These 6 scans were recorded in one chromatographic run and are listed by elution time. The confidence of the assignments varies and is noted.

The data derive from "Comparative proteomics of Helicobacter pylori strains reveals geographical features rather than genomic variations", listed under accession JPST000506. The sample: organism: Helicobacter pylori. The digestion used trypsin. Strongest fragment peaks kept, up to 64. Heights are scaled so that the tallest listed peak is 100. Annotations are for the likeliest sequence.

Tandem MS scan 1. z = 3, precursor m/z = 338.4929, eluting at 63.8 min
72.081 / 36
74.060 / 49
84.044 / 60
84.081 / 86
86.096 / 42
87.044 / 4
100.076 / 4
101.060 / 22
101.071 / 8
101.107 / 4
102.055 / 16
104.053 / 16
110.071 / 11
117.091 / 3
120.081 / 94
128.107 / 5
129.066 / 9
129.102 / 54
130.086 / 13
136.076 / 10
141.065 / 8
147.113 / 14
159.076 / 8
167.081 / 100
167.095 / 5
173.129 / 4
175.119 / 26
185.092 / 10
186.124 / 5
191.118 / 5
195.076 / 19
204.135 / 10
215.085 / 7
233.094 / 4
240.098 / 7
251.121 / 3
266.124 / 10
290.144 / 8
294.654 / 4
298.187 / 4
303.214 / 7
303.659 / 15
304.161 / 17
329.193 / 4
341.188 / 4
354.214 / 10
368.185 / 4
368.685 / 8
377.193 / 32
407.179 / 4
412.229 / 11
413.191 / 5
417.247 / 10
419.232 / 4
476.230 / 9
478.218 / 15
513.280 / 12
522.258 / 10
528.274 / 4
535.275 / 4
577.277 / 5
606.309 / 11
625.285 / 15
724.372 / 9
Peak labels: 74.060 (y_1 2+) | 84.044 (imm. E-H2O) | 84.081 (imm. K-NH3) | 101.107 (imm. K) | 102.055 (a_1) | 104.053 (imm. M) | 110.071 (imm. H) | 120.081 (imm. F) | 129.102 (y_1-H2O) | 130.086 (y_1-NH3) | 147.113 (y_1) | 186.124 (y_2-H2O) | 204.135 (y_2) | 233.094 (a_2) | 303.659 (y_5 2+) | 377.193 (y_6 2+) | 413.191 (int FAH[Carbamidomethyl]) | 535.275 (y_4) | 606.309 (y_5)
Putative IDs:
- EMFAH[Carbamidomethyl]HGK: low
- EMFAHH[Carbamidomethyl]GK: very low

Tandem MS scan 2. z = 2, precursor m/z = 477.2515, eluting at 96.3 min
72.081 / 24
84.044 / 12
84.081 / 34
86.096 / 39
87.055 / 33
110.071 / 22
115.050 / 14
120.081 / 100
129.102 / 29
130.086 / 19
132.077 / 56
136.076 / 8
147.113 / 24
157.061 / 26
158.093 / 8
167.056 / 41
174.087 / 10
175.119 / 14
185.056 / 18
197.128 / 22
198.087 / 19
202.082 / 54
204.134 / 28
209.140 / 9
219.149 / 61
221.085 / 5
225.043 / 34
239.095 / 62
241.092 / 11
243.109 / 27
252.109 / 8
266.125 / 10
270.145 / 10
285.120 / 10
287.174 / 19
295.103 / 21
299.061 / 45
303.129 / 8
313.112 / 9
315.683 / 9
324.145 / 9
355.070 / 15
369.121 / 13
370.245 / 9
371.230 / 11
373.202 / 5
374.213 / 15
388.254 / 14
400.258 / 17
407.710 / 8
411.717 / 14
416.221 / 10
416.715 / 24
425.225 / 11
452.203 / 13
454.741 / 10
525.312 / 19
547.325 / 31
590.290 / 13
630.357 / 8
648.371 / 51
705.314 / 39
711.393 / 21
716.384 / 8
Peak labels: 84.044 (imm. Q-NH3) | 84.081 (imm. K-NH3) | 86.096 (imm. L/I) | 87.055 (a_1) | 110.071 (imm. H) | 115.050 (b_1) | 129.102 (y_1-H2O) | 130.086 (y_1-NH3) | 147.113 (y_1) | 243.109 (b_2) | 370.245 (y_3-H2O) | 371.230 (y_3-NH3) | 388.254 (y_3) | 411.717 (y_6-NH3 2+) | 525.312 (y_4) | 711.393 (y_5)
Putative IDs:
- [Carbamidomethyl]-GQWHQLK: low

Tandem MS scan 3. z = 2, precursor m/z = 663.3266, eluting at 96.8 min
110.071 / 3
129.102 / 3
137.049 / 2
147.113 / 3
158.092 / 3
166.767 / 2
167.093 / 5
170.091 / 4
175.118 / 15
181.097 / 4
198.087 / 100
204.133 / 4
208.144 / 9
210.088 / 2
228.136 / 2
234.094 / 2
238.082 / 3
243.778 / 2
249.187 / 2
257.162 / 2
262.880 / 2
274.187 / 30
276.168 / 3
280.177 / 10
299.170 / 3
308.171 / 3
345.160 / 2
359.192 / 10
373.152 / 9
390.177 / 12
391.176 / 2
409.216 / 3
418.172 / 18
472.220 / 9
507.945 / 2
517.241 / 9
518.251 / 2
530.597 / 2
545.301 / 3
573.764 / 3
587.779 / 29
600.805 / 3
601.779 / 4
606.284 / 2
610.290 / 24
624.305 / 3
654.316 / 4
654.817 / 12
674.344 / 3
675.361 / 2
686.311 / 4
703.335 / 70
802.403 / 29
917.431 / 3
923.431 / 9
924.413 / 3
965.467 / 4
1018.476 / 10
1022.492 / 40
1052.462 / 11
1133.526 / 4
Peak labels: 110.071 (imm. H) | 158.092 (y_1-NH3) | 167.093 (a_1) | 175.118 (y_1) | 257.162 (y_2-NH3) | 274.187 (y_2) | 280.177 (a_2) | 308.171 (b_2) | 391.176 (b_6 2+) | 409.216 (b_3) | 545.301 (y_5) | 654.316 (precursor-H2O 2+) | 654.817 (precursor-NH3 2+) | 674.344 (y_6) | 917.431 (y_8) | 923.431 (b_8) | 1018.476 (y_9) | 1052.462 (b_9) | 1133.526 (b_10-H2O)
Putative IDs:
- [Carbamidomethyl]-HLTNEEAAEVR: low
- H[Carbamidomethyl]LTNEEAAEVR: very low

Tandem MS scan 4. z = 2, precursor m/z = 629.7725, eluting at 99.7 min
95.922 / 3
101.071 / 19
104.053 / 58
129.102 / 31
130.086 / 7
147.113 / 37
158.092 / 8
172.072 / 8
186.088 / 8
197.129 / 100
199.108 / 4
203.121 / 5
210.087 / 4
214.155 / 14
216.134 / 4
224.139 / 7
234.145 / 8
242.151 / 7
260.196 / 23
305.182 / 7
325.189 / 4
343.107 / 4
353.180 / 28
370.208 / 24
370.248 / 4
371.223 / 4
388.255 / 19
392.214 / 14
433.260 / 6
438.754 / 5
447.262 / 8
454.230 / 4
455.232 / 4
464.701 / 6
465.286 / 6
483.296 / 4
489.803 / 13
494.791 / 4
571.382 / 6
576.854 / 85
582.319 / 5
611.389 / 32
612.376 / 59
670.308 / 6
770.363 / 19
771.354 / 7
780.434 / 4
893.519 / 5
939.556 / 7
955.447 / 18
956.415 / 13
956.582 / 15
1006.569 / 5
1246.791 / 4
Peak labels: 101.071 (imm. Q) | 104.053 (imm. M) | 129.102 (y_1-H2O) | 130.086 (y_1-NH3) | 147.113 (y_1) | 216.134 (y_2-H2O) | 234.145 (y_2) | 305.182 (y_3) | 343.107 (b_4-H2O) | 392.214 (y_4) | 770.363 (y_7) | 955.447 (y_9)
Putative IDs:
- GN[Deamidated]MGQTNYSASK: medium
- GNMGQTN[Deamidated]YSASK: very low

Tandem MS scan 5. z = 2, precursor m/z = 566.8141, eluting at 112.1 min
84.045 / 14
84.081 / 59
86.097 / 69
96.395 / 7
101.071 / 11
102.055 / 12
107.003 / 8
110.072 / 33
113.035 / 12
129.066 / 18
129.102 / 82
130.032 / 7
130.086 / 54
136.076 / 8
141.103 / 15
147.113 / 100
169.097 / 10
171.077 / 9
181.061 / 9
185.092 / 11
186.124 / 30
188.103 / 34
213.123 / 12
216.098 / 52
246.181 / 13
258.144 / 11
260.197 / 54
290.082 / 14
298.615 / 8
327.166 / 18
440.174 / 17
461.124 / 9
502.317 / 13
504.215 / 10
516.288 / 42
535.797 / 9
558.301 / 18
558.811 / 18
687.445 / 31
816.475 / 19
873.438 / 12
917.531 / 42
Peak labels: 84.045 (imm. E-H2O) | 84.081 (imm. K-NH3) | 86.097 (imm. L/I) | 102.055 (imm. E) | 129.102 (y_1-H2O) | 130.086 (y_1-NH3) | 147.113 (y_1) | 188.103 (a_2) | 216.098 (b_2) | 260.197 (y_2) | 502.317 (y_4) | 516.288 (y_8 2+) | 558.301 (precursor-NH3 2+) | 687.445 (y_5) | 816.475 (y_6) | 873.438 (b_7) | 917.531 (y_7)
Putative IDs:
- TNTEK[Carbamidomethyl]LELK: medium

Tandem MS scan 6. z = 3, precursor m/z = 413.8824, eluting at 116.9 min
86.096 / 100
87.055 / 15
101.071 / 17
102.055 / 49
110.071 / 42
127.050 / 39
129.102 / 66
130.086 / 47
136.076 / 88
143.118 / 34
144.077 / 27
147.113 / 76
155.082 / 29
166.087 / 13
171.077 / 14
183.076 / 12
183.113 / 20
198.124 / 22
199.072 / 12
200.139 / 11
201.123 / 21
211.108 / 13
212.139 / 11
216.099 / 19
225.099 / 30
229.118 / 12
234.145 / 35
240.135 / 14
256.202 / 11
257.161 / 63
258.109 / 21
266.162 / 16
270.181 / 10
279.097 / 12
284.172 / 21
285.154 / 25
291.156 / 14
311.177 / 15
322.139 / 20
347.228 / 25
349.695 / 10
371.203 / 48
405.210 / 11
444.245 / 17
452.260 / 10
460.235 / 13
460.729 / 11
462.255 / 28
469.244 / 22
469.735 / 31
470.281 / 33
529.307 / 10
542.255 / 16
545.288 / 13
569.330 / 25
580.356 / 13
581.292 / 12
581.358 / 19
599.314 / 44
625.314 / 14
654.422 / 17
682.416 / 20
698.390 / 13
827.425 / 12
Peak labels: 86.096 (imm. L/I) | 87.055 (imm. N) | 101.071 (imm. Q) | 102.055 (imm. E) | 110.071 (imm. H) | 129.102 (y_1-H2O) | 130.086 (y_1-NH3) | 144.077 (a_1) | 147.113 (y_1) | 201.123 (int EV-CO) | 211.108 (int EV-H2O) | 225.099 (int SH) | 229.118 (int EV) | 257.161 (a_2) | 258.109 (int QE) | 266.162 (y_2-H2O) | 284.172 (y_2) | 285.154 (b_2) | 291.156 (y_5-H2O 2+) | 349.695 (y_6 2+) | 371.203 (y_3) | 405.210 (y_7-H2O 2+) | 452.260 (y_4-H2O) | 469.244 (y_8-H2O 2+) | 469.735 (y_8-NH3 2+) | 542.255 (b_4) | 599.314 (y_5) | 827.425 (y_7)
Putative IDs:
- [Carbamidomethyl]-NIQEVEVSHK: medium